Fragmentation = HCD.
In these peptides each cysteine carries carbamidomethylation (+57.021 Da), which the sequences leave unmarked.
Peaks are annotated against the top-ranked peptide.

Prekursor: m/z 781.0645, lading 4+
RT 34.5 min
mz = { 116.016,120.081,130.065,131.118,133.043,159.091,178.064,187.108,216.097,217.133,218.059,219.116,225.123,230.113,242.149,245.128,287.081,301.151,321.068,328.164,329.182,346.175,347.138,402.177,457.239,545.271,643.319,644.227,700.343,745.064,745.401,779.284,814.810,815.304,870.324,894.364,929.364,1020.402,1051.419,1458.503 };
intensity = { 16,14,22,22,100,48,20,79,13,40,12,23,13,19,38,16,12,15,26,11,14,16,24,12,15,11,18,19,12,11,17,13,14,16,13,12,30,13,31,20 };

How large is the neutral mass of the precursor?
With 1.00728 as the proton mass, (m/z − 1.00728) × 4 = 3120.229 Da.

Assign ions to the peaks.
y2 at 187.108, y3 at 347.138, y5 at 644.227, y7 at 894.364, y11 at 1458.503, y12^2 at 779.284, y13^2 at 814.810, y15^2 at 929.364, y17^2 at 1051.419, b2 at 242.149, b3 at 329.182, b5 at 457.239, b6 at 643.319, b7 at 700.343, b9 at 1020.402, y14-17^2 at 870.324, b2-17 at 225.123, internal QS at 216.097, internal PF-28 at 217.133, internal GC at 218.059, internal TQ at 230.113, internal PF at 245.128, internal TQA at 301.151, internal CC at 321.068, internal PFT-18 at 328.164, internal PFT at 346.175, internal SGAW at 402.177, internal PFTQA at 545.271, imm(F) at 120.081, imm(C(cam)) at 133.043, imm(W) at 159.091, y13^2 iso1 at 815.304

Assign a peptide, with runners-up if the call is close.
LQSGAWGCCPFTQAVCCEDHIHCCPA
Certainty: confident, 99%

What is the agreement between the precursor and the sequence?
Using the theoretical m/z of 781.0630, one obtains an error of +2.0 ppm.

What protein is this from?
Progranulin (GRN, P28799), residues 299 to 324.